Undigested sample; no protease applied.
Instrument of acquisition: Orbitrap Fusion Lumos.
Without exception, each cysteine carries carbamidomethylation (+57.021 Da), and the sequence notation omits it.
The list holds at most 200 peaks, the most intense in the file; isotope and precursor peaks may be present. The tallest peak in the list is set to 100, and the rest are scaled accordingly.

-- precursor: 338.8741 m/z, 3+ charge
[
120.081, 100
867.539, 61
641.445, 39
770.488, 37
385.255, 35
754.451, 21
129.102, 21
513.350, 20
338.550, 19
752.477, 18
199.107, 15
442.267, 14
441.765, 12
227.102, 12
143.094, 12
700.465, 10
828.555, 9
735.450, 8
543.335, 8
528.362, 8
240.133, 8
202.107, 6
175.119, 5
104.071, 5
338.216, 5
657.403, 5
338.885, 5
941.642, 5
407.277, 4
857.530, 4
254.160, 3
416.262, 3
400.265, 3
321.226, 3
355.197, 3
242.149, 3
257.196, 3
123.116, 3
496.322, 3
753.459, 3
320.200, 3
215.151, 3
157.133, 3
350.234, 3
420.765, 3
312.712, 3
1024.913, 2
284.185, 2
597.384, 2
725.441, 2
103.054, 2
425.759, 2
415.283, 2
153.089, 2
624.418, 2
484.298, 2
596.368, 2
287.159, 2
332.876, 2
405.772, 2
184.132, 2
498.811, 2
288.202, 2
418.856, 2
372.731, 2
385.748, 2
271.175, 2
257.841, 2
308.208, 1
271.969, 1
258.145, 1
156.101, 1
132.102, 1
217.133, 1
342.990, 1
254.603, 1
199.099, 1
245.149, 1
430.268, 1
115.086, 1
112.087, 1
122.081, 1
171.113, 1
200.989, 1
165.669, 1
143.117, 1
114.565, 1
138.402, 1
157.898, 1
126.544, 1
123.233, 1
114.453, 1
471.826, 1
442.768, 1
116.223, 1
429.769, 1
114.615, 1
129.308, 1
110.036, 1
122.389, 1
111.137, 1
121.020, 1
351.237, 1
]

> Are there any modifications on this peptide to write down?
No reportable modification.

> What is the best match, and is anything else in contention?
FPEKKPRL, probability 99%

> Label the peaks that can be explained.
112.09 R-NH3 immonium, 120.08 F immonium, 132.10 y1+, 199.11 internal-PE-CO, 217.13 a2+, 227.10 internal-PE, 240.13 internal-EK-H2O, 254.16 internal-PR, 257.20 internal-KK, 258.15 internal-EK, 271.18 y2-NH3+, 288.20 y2+, 312.71 y5-NH3++, 321.23 y5++, 355.20 internal-PEK, 385.26 y3+, 385.75 y6++, 425.76 y7-NH3++, 496.32 y4-NH3+, 513.35 y4+, 624.42 y5-NH3+, 641.45 y5+, 752.48 y6-H2O+, 753.46 y6-NH3+, 770.49 y6+, 867.54 y7+

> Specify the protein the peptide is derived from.
Polycomb group protein ASXL1 (ASXL1, Q8IXJ9), residues 535 to 542.

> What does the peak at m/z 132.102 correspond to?
The peak at m/z 132.102 is the ion y1+, which here means the last residue (L), charge 1+.

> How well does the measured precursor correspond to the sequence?
The m/z should be 338.8747 in theory, so the error is -1.7 ppm.

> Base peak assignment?
That peak, m/z 120.081, is F immonium: the immonium ion of phenylalanine.